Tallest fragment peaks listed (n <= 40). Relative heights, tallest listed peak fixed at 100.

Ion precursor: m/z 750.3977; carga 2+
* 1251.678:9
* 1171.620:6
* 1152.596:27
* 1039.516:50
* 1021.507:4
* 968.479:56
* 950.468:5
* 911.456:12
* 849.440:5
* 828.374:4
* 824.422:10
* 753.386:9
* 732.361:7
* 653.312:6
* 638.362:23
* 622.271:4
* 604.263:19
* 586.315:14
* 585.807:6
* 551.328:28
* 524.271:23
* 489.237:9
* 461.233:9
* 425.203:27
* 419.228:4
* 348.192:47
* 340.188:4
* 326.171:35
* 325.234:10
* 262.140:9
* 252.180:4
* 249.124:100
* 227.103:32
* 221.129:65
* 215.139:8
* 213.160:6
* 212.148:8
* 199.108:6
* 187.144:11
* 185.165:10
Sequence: TFVLAGSADSPELGK[Label:13C(6)15N(2)] (secure, 99%)
Modifications: a heavy SILAC label on K15
Share of listed intensity explained: 71%
Cleavages seen: 11 of 14
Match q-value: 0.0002
Protein match: Synemin (SYNM, O15061)
Residues: 1426-1440
Species: Homo sapiens
Precursor neutral mass: 1498.781 Da
Order taken from the database: T1-F2, P11-E12, G14-K15
Ions assigned: 185.17 is VL-CO internal, 199.11 is PE-CO internal, 212.15 is y2, 213.16 is VL internal, 221.13 is a2, 227.10 is PE internal, 249.12 is b2, 325.23 is y3, 340.19 is PEL internal, 348.19 is b3, 551.33 is y5, 638.36 is y6, 753.39 is y7, 824.42 is y8, 911.46 is y9, 950.47 is y10-H2O, 968.48 is y10, 1021.51 is y11-H2O, 1039.52 is y11, 1152.60 is y12, 1251.68 is y13

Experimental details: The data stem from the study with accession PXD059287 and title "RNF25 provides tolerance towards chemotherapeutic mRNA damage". Origin (species): Homo sapiens. Conditions of this sample: strain: HAP1; material: cells; dose: 5 µM; time: 4 hours; extract: diGly (ubiquitin remnant) peptide enrichment. Digested with trypsin. Instrument and fragmentation method: Q Exactive Plus, HCD.